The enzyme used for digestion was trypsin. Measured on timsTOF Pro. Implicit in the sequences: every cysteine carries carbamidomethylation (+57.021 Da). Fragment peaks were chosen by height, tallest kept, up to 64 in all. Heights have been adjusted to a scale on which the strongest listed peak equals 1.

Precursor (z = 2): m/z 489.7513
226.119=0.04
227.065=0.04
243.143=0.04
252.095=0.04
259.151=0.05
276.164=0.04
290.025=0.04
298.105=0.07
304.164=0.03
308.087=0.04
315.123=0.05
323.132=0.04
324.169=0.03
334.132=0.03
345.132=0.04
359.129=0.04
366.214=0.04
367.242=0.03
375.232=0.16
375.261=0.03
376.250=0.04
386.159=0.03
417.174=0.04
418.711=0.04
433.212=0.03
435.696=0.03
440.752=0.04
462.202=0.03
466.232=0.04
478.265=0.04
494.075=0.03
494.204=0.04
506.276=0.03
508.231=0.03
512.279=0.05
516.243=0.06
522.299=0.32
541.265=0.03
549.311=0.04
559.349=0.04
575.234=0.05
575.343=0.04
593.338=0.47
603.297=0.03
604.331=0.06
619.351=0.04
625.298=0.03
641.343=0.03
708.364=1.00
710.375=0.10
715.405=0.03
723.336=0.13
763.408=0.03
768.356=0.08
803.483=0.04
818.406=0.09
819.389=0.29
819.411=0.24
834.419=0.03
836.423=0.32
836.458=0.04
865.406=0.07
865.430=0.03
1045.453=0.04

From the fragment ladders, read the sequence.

The precursor, m/z 489.7513 with charge state 2+, has neutral mass 977.488 Da.

Here is the y series, read from the C-terminus and starting from water plus a proton (19.018):
y2 276.164: +257.146 = tentatively E + K, or R + T, order unknown
y3 375.232: +99.068 = V
y4 522.299: +147.067 = F
y5 593.338: +71.039 = A
y6 708.364: +115.026 = D
y7 836.423: +128.059 = Q
Subtract the last y ion from the whole peptide (MH+): 142.07 = perhaps A + A

That gives [142.07 Da]QDAFV[257.146 Da]; these steps do not settle the rest.

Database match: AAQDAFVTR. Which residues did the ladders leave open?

142.07 Da is AA, whose residues add up to 142.074.
257.146 Da is TR, whose residues add up to 257.149.
Peptide mass: 977.493 Da (calculated).

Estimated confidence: 0.99
What each peak is: 276.164 y2+ | 375.232 y3+ | 522.299 y4+ | 593.338 y5+ | 708.364 y6+ | 836.423 y7+ | 418.711 y7++ | 386.159 b4+ | 818.406 y7-H2O+ | 819.389 y7-NH3+ | 243.143 a3+